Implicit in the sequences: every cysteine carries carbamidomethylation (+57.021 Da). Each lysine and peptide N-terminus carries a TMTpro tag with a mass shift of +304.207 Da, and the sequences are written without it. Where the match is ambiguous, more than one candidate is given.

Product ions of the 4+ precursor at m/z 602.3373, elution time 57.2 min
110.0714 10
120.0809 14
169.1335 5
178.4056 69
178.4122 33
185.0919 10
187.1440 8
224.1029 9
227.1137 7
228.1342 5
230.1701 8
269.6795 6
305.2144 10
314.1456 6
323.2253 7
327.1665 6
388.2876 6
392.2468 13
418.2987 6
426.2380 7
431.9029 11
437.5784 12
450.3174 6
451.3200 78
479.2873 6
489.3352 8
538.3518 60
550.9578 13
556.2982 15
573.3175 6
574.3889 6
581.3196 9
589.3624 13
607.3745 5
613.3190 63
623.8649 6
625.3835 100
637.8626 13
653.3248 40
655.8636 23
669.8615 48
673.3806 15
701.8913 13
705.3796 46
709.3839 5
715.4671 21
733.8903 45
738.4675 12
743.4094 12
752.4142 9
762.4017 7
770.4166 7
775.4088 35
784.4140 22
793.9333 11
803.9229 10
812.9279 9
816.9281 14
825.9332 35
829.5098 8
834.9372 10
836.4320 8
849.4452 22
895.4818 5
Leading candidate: FRQDLM(ox)NIAGTTLSSK
Certainty: secure
Mods: oxidation on M6
Monoisotopic mass: 2405.3234 Da
Share of listed intensity explained: 53%
Bonds covered: 11 of 15
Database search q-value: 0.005
Protein match: T-complex protein 1 subunit beta (CCT2, P78371)
Order not shown by the fragments: F1-D4, L5-M6
Labelled peaks: y(3) 625.38, y(1) 451.32, b(7)++ 613.32, y(2) 538.35, b(8)++ 669.86, b(9)++ 705.38, b(10)++ 733.89, b(11)-H2O++ 775.41, b(12)-H2O++ 825.93, b(11)++ 784.41, b(6)++ 556.30, immonium F 120.08, y(4) 738.47, tag ion 305.21, b(12)++ 834.94, b(4)++ 426.24, y(2)++ 269.68, NI internal 228.13, y(3)-H2O 607.37

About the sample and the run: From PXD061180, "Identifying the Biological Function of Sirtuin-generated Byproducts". This one is from Homo sapiens. Sample conditions: strain: HCT116; material: cell lysate; extract: soluble fraction after 48-58 °C heat gradient; multiplexed treatments: water control, O-acetyl-ADP-ribose, ADP-ribose, nicotinamide, NAD, AMP (1 mM each). Protease for the digest: trypsin. Acquisition details: instrument Orbitrap Fusion Lumos, fragmentation HCD.